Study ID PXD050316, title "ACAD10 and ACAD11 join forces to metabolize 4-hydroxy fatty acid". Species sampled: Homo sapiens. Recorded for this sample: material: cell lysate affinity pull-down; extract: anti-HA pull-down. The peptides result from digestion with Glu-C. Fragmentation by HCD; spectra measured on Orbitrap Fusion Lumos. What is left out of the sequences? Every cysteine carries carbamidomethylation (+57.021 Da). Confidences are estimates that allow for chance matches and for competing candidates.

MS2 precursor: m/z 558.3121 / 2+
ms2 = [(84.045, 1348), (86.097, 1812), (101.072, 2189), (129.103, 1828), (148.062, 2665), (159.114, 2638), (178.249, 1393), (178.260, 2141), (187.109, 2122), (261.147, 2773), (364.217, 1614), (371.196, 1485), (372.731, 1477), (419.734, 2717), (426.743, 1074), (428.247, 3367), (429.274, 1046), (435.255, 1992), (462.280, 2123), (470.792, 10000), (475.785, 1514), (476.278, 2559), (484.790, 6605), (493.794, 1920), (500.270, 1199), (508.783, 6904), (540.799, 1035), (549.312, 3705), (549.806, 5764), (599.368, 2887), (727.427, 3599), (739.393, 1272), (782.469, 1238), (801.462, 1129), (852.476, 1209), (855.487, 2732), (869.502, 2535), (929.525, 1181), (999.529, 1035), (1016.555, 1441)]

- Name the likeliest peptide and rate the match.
  VSQRKQQLE [99%]

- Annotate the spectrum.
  [(84.045, "imm. E-H2O"), (86.097, "imm. L/I"), (101.072, "imm. Q"), (148.062, "y1"), (159.114, "a2"), (187.109, "b2"), (261.147, "y2"), (364.217, "b6^2+"), (371.196, "y3-H2O"), (419.734, "b7-NH3^2+"), (428.247, "b7^2+"), (475.785, "b8-H2O^2+"), (476.278, "b8-NH3^2+"), (484.790, "b8^2+"), (500.270, "y8-NH3^2+"), (508.783, "y8^2+"), (549.312, "precursor-H2O^2+"), (549.806, "precursor-NH3^2+"), (599.368, "b5"), (727.427, "b6"), (801.462, "y6"), (855.487, "b7"), (929.525, "y7"), (999.529, "y8-NH3"), (1016.555, "y8")]

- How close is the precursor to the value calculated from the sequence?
  Referenced to the computed m/z of 558.3120, the error is +0.2 ppm.

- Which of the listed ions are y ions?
  y1, y2, y6, y7 and y8.